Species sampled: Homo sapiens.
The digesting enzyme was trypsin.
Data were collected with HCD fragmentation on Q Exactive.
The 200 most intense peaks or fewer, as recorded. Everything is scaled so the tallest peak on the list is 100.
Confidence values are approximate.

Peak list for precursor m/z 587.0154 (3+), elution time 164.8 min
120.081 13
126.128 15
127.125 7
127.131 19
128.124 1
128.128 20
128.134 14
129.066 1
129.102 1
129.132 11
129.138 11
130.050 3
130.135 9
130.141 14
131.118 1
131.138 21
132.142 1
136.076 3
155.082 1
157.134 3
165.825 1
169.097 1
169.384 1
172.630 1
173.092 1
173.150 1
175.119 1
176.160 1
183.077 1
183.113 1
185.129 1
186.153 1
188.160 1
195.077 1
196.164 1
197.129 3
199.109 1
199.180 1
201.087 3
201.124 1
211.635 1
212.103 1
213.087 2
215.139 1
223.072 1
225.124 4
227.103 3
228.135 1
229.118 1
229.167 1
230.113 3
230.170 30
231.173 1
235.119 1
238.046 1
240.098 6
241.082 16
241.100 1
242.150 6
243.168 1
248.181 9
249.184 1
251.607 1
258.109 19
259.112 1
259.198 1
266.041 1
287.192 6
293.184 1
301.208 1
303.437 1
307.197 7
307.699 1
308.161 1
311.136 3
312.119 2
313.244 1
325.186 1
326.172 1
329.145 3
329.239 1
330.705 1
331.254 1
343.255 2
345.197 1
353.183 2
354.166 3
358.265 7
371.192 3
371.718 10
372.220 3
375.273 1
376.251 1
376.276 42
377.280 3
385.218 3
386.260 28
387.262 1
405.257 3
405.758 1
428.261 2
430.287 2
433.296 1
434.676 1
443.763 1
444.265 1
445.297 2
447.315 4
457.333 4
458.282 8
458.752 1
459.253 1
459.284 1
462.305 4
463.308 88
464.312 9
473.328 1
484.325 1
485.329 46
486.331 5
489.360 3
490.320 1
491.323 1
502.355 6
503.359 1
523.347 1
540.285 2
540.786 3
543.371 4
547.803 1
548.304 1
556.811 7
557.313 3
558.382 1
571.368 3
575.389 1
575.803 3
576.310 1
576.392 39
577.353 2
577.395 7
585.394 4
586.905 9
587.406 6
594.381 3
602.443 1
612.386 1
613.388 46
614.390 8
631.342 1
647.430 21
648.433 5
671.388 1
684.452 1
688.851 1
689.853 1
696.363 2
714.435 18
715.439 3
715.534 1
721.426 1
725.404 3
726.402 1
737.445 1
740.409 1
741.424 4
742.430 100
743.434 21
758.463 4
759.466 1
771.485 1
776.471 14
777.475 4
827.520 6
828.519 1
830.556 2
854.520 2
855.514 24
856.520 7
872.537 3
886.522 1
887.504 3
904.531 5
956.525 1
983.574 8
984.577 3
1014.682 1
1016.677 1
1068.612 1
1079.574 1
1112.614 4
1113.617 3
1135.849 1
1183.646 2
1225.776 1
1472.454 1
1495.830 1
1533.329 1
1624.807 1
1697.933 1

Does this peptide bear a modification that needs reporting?
Yes. Modification entry: a TMT 6/10/11-plex tag on the N-terminus, deamidation on Q8 and a TMT 6/10/11-plex tag on K12.

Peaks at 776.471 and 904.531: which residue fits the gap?
A difference of 128.060 is observed; it matches glutamine (Q), residue mass 128.059.

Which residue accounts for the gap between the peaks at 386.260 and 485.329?
The separation is 99.069, consistent with valine (V) at residue mass 99.068.

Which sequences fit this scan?
(+229.16)-GVVQELQQ(+0.98)AISK(+229.16), 99%

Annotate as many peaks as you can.
126.128 reporter ion | 127.125 reporter ion | 127.131 reporter ion | 128.124 reporter ion | 128.128 reporter ion | 128.134 reporter ion | 129.132 reporter ion | 129.138 reporter ion | 130.135 reporter ion | 130.141 reporter ion | 131.138 reporter ion | 132.142 reporter ion isotope | 157.134 internal-AI-CO | 173.092 internal-Q(+0.98)A-CO | 183.113 internal-IS-H2O | 185.129 internal-AI | 201.087 internal-Q(+0.98)A | 201.124 internal-IS | 228.135 internal-VQ | 230.113 internal-QE-CO | 230.170 tag ion | 231.173 tag ion isotope | 240.098 internal-QE-H2O | 241.100 internal-QE-H2O isotope | 242.150 internal-LQ | 258.109 internal-QE | 259.112 internal-QE isotope | 259.198 a1 | 287.192 b1 | 329.145 internal-QQ(+0.98)A | 353.183 internal-QEL-H2O | 358.265 a2 | 371.192 internal-QEL | 376.276 y1 | 377.280 y1 isotope | 386.260 b2 | 387.262 b2 isotope | 443.763 y6-H2O++ | 444.265 y6-H2O++ isotope | 445.297 y2-H2O | 457.333 a3 | 463.308 y2 | 464.312 y2 isotope | 485.329 b3 | 486.331 b3 isotope | 558.382 y3-H2O | 576.392 y3 | 577.395 y3 isotope | 585.394 a4 | 613.388 b4 | 614.390 b4 isotope | 647.430 y4 | 648.433 y4 isotope | 714.435 a5 | 715.439 a5 isotope | 725.404 b5-NH3 | 726.402 b5-NH3 isotope | 742.430 b5 | 743.434 b5 isotope | 758.463 y5-H2O | 759.466 y5-H2O isotope | 776.471 y5 | 777.475 y5 isotope | 827.520 a6 | 828.519 a6 isotope | 855.514 b6 | 856.520 b6 isotope | 886.522 y6-H2O | 887.504 y6-NH3 | 904.531 y6 | 983.574 b7 | 984.577 b7 isotope | 1112.614 b8 | 1113.617 b8 isotope | 1183.646 b9

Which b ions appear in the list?
b1, b2, b3, b4, b5, b6, b7, b8 and b9.

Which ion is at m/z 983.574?
The ion b7 gives the peak at m/z 983.574; it corresponds to the first 7 residues (GVVQELQ), charge 1+.

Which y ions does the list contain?
y1, y2, y3, y4, y5 and y6.